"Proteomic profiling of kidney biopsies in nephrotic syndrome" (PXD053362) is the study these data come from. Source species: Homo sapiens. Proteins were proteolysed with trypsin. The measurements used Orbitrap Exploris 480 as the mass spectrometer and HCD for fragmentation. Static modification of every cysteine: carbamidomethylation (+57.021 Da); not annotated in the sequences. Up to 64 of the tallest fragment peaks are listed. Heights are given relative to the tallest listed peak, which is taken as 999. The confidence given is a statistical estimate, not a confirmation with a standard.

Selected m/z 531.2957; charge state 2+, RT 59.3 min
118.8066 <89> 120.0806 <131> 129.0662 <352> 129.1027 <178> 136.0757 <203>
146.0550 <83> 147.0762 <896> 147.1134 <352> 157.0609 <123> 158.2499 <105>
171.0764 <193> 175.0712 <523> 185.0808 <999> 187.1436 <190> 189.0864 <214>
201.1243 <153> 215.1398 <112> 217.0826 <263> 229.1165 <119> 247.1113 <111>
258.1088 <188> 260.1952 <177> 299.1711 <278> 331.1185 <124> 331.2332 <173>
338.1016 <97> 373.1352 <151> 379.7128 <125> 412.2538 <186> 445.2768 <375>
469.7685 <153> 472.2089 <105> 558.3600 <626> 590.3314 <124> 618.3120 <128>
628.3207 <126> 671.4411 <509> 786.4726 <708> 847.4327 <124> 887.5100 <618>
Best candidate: SSTDLLNALK, confident
Elemental formula: C45H80N12O17
Explained intensity: 67%
Bonds covered: 8 of 9
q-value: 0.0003
Termini: one end was not made by the enzyme
Order taken from the database: none
Ion assignments: y1-H2O (129.1027), a2 (147.0762), y1 (147.1134), b2-H2O (157.0609), ST-H2O internal (171.0764), b2 (175.0712), ST internal (189.0864), DL-CO internal (201.1243), TD internal (217.0826), DL internal (229.1165), b3-H2O (258.1088), y2 (260.1952), LNA internal (299.1711), y3 (331.2332), b4-H2O (373.1352), LLNA internal (412.2538), y4 (445.2768), y5 (558.3600), y6 (671.4411), y7 (786.4726), y8 (887.5100)